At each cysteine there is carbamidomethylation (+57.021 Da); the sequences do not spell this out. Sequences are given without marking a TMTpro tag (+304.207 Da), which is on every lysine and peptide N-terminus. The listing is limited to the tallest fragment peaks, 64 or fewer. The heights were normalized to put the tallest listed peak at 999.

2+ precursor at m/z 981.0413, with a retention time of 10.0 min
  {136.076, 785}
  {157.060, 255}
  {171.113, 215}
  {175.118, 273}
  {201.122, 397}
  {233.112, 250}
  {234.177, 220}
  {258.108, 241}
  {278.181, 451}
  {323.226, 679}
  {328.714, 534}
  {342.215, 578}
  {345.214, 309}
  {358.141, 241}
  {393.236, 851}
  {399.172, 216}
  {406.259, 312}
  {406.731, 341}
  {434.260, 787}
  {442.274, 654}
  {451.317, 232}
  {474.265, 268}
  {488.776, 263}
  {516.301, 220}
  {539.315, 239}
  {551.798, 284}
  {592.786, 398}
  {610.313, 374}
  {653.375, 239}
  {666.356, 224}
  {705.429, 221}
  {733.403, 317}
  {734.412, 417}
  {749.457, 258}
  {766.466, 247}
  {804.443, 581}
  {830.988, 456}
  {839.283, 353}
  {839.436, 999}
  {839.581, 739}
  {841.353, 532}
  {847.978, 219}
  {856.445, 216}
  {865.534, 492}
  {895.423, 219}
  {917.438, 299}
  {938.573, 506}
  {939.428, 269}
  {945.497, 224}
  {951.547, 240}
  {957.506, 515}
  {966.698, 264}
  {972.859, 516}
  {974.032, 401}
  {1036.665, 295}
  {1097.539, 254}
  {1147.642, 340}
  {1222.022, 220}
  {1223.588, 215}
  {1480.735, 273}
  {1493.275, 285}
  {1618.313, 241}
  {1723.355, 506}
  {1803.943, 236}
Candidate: EVAEAYEVLSDK
Conf.: confident, 99%
Other contenders: none found
Modifications: only the fixed ones
Chemical formula: C75[13C]14H143N15[15N]4O29
Error: +1.5 ppm
Intensity explained: 18%
Backbone bonds with an ion: 7 of 11
Source protein: DnaJ homolog subfamily B member 2 (DNAJB2, P25686)
Protein positions: 48-59
Neutral mass: 1960.068 Da
Order not fixed by the main ion series: V2-E4, Y6-E7, S10-D11
Labelled peaks:
* 136.076 = imm. Y
* 406.259 = a1
* 434.260 = b1
* 451.317 = y1
* 488.776 = y6-H2O^2
* 653.375 = y3
* 733.403 = b4
* 766.466 = y4
* 804.443 = b5
* 865.534 = y5

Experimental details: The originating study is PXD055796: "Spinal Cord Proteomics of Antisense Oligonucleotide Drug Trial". The sample under study is from Homo sapiens. Conditions of this sample: run type: fraction series; material: spinal cord tissue; extract: high-pH reversed-phase peptide fraction; fraction: 54. Digestion: trypsin. MS instrument: Orbitrap Astral | fragmentation: HCD.